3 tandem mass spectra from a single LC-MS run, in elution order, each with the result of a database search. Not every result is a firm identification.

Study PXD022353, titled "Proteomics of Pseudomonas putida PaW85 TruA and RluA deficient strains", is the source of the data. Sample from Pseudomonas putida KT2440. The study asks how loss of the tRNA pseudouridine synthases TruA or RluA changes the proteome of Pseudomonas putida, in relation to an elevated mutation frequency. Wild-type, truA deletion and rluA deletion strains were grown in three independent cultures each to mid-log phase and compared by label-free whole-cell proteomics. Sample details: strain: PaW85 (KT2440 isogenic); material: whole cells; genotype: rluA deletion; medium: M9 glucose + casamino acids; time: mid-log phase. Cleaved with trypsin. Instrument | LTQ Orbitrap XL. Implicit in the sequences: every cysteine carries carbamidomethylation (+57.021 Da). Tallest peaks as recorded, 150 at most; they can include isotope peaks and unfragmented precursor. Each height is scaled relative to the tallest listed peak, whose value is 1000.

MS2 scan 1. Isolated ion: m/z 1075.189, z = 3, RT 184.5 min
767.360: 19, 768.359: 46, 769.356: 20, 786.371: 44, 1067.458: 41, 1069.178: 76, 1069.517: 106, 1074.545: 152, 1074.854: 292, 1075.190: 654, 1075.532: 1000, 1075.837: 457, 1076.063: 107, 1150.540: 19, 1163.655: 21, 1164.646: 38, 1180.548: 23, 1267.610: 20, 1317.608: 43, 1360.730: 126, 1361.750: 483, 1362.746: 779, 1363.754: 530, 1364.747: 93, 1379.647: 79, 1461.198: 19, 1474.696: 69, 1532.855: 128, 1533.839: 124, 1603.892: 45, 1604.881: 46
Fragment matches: 1067.46 is y10, 1180.55 is y11 +L, 1317.61 is y12 +H, 1150.54 is y22^2+, 1267.61 is y24^2+ +SF, 1474.70 is y29^2+, 1379.65 is b27^2+, 1461.20 is b28^2+ +Y, 1069.18 is prec-H2O^3+, 1075.19 is prec^3+, 1069.52 is prec-H2O^3+ iso1, 1075.53 is prec^3+ iso1
Best candidate: FKGTAGQSFGVWN(+0.98)AGGLNLHLEGDANDYVGK
Reliability: 30%
Runners-up: FKGTAGQSFGVWNAGGLN(+0.98)LHLEGDANDYVGK [30%]; FKGTAGQ(+0.98)SFGVWNAGGLNLHLEGDANDYVGK [10%]
The doubt is over which residue is modified.
Precursor neutral mass: 3222.545 Da

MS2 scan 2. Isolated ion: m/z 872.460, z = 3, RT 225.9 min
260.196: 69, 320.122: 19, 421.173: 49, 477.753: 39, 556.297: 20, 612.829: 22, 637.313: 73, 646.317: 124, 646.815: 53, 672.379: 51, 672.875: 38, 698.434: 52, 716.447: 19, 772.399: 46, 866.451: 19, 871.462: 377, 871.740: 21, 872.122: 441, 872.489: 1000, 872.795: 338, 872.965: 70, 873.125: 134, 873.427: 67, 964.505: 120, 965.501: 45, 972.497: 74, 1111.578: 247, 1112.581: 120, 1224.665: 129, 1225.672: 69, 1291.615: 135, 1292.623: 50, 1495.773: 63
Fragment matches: 260.20 is y2 +LK, 964.51 is y8, 1111.58 is y9 +F, 556.30 is y9^2+, 1224.67 is y10 +L, 612.83 is y10^2+, 1495.77 is y13 +GDV, 772.40 is b7, 972.50 is b9 +VT, 1291.62 is b12 +FGD, 646.32 is b12^2+, 477.75 is b9-H2O^2+, 637.31 is b12-H2O^2+, 866.45 is prec-NH3^3+, 872.12 is prec^3+, 320.12 is internal FGD, 421.17 is internal TFGD, 646.82 is b12^2+ iso1, 965.50 is y8 iso1, 1112.58 is y9 iso1, 1225.67 is y10 iso1, 1292.62 is b12 iso1
Best candidate: QTDRGTLVTFGDVLFDFNKAELK at M+1
Reliability: 90%
Runners-up: none
Explained intensity: 48%
Source protein: OmpA family protein (PP_1502, Q88MR7)
Protein's organism: Pseudomonas putida
Precursor neutral mass: 2614.358 Da (M+1 peak)

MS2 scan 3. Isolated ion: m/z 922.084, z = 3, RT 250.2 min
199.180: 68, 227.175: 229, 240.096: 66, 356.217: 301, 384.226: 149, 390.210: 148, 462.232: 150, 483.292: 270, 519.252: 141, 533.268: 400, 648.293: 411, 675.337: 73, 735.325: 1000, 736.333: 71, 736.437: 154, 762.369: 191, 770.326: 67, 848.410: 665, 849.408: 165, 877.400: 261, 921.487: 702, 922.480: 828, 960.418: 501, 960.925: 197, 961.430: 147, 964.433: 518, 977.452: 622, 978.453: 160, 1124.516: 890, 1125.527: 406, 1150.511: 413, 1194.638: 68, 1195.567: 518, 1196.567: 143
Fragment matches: 390.21 is y4, 519.25 is y5 +E, 675.34 is y7 +GV, 762.37 is y8 +S, 877.40 is y9 +D, 964.43 is y10 +S, 1150.51 is y11 +W, 960.42 is y18^2+, 960.93 is y18^2+ iso1, 961.43 is y18^2+ iso2
Best candidate: LFM(+15.99)MFASPPDMSLEWSDSGVEGASR at M+1
Reliability: 45%
Runners-up: LFMM(+15.99)FASPPDMSLEWSDSGVEGASR at M+1 [40%]
The doubt is over which residue is modified.
Source protein: Leucine--tRNA ligase (leuS, Q88DN1)
Protein's organism: Pseudomonas putida
Precursor neutral mass: 2763.230 Da (M+1 peak)